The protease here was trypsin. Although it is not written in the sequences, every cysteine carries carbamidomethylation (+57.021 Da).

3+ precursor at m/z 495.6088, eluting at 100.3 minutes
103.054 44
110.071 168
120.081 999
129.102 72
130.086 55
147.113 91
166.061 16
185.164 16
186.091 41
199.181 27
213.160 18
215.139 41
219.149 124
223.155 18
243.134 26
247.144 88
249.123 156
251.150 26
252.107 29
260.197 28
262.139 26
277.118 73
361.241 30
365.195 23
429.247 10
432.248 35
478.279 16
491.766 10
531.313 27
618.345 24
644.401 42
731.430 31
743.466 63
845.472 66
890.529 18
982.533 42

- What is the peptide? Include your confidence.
  #1 FEIIHNLQETLK: 0.99

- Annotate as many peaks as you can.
  immonium F = 120.081; immonium H = 110.071; a(2) = 249.123; y(1) = 147.113; b(2) = 277.118; y(1)-H2O = 129.102; y(7) = 845.472; y(1)-NH3 = 130.086; y(8) = 982.533; int(TL) = 215.139; y(6) = 731.430; y(3) = 361.241; int(HN) = 252.107; y(2) = 260.197; int(IH) = 251.150; int(EI) = 243.134; y(5) = 618.345; int(IHN) = 365.195; int(IH-CO) = 223.155; int(IIHN) = 478.279; y(8)²⁺ = 491.766
Probable second peptide in the scan: VFVLVGLDK, 2+, precursor 495.31. Ions: b(2) = 247.144; y(2) = 262.139; y(4) = 432.248; y(5) = 531.313; y(6) = 644.401; y(7) = 743.466; y(8) = 890.529